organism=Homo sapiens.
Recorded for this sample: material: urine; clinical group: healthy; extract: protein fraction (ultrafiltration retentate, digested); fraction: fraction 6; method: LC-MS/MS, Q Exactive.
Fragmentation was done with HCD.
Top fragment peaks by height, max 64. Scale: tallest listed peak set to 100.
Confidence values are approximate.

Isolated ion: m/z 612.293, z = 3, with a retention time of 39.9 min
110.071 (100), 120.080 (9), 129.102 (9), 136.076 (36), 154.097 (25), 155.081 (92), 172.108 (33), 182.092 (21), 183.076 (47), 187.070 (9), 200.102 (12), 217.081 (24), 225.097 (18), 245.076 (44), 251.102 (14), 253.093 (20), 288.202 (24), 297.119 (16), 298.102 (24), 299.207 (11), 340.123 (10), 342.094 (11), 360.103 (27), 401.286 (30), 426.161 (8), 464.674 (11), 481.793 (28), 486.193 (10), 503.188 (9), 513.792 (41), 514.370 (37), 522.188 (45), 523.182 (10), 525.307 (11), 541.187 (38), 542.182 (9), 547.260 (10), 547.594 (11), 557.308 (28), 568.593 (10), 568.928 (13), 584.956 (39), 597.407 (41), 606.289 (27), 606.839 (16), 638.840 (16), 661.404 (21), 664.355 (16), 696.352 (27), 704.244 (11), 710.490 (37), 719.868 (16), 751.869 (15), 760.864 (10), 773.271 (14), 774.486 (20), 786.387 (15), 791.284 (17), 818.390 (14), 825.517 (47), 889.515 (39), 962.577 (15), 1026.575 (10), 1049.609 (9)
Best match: QADEDYSHDLM[+15.9949]LLRL
Confidence in the match: 99%
Modifications: oxidation on M11 | Calculated mass: 1833.8567 Da | Matched intensity: 81% | Organism: Homo sapiens | Measured neutral mass: 1833.857 Da
Peak assignments: {"288.202": "y2 +RL", "401.286": "y3 +L", "514.370": "y4 +L", "661.404": "y5 +M[+15.9949]", "774.486": "y6 +L", "889.515": "y7 +D", "1026.575": "y8 +H", "513.792": "y8^2", "557.308": "y9^2 +S", "638.840": "y10^2 +Y", "696.352": "y11^2 +D", "760.864": "y12^2 +E", "818.390": "y13^2 +D", "200.102": "b2 +QA", "597.407": "y5-CH4SO", "710.490": "y6-CH4SO", "825.517": "y7-CH4SO", "962.577": "y8-CH4SO", "481.793": "y8-CH4SO^2", "1049.609": "y9-CH4SO", "525.307": "y9-CH4SO^2", "606.839": "y10-CH4SO^2", "664.355": "y11-CH4SO^2", "751.869": "y12-H2O^2", "786.387": "y13-CH4SO^2", "182.092": "b2-H2O", "183.076": "b2-NH3", "297.119": "b3-H2O", "298.102": "b3-NH3", "426.161": "b4-H2O", "541.187": "b5-H2O", "704.244": "b6-H2O", "791.284": "b7-H2O", "464.674": "b8-H2O^2", "522.188": "b9-H2O^2", "172.108": "a2", "606.289": "parent-H2O^3", "187.070": "int AD", "217.081": "int DE-CO", "225.097": "int SH", "245.076": "int DE", "251.102": "int YS", "253.093": "int HD", "340.123": "int SHD", "342.094": "int DED-H2O", "360.103": "int DED", "503.188": "int DYSH", "110.071": "imm(H)", "136.076": "imm(Y)"}